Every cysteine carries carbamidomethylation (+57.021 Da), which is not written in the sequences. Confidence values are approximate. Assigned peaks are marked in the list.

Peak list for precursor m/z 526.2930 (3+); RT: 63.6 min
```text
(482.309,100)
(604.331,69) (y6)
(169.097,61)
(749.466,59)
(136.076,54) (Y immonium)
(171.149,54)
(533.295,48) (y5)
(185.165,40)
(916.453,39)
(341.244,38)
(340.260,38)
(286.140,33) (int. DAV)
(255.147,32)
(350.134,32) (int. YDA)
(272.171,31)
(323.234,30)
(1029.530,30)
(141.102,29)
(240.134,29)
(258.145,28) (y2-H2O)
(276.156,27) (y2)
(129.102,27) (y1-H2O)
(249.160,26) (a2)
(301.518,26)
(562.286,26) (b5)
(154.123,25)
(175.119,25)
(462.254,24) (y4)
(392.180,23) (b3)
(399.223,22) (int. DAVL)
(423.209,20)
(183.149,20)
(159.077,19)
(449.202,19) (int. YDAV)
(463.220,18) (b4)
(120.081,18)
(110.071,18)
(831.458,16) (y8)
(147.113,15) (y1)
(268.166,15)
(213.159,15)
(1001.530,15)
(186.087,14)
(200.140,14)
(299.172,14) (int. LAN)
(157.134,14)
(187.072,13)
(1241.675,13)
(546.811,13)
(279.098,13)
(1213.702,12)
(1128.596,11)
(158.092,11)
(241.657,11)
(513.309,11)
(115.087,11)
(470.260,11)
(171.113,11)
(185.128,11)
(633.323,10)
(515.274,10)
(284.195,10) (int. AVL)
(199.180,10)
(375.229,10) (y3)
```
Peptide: IYDAVLANLAASVEK, probability 99%
Formula: C71H117N17O23
Theoretical neutral mass: 1575.8508 Da
Error: +4.0 ppm
Matched intensity: 34%
Bond coverage: 10 of 14
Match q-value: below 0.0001
Stretches of unproven order: I1-D3, L6-A7, N8-L9

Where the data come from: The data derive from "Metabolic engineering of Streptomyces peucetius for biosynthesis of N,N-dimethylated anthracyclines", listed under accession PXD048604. The sample material stems from Streptomyces peucetius subsp. caesius. The sample was digested using trypsin. The measurements used Q Exactive HF as the mass spectrometer and HCD for fragmentation.